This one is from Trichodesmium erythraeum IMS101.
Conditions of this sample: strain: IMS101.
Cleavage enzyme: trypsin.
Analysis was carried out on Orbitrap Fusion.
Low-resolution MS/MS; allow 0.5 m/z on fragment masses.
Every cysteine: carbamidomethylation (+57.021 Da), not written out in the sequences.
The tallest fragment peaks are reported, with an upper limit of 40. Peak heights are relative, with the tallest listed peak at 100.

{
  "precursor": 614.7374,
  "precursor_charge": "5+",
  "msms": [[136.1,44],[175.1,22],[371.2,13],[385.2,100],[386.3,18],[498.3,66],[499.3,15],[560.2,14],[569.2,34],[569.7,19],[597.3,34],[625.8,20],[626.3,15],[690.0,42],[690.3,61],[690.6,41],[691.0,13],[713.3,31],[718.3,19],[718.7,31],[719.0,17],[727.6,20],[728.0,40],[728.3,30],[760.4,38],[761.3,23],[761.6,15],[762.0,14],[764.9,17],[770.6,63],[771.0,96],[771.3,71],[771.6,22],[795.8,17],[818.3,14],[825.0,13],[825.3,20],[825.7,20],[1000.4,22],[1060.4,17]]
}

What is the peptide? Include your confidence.
- RVDGGEVVSTHIIARPHENLEYVLPIR (confidence 99%)

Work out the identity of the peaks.
136.1 is Imm-Y, 175.1 is y(1), 371.2 is b(3), 385.2 is y(3), 386.3 is y(3) isotope, 498.3 is y(4), 499.3 is y(4) isotope, 569.2 is b(11)++, 597.3 is y(5), 625.8 is b(12)++, 690.3 is b(19)+++, 713.3 is b(7), 728.0 is b(20)+++, 760.4 is y(6), 761.3 is y(6) isotope, 771.0 is b(21)+++, 795.8 is b(15)++, 818.3 is y(13)++, 825.3 is b(22)+++, 1000.4 is b(10)

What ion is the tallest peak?
The ion at m/z 385.2 is y(3), corresponding to the last 3 residues (PIR), charge 1+.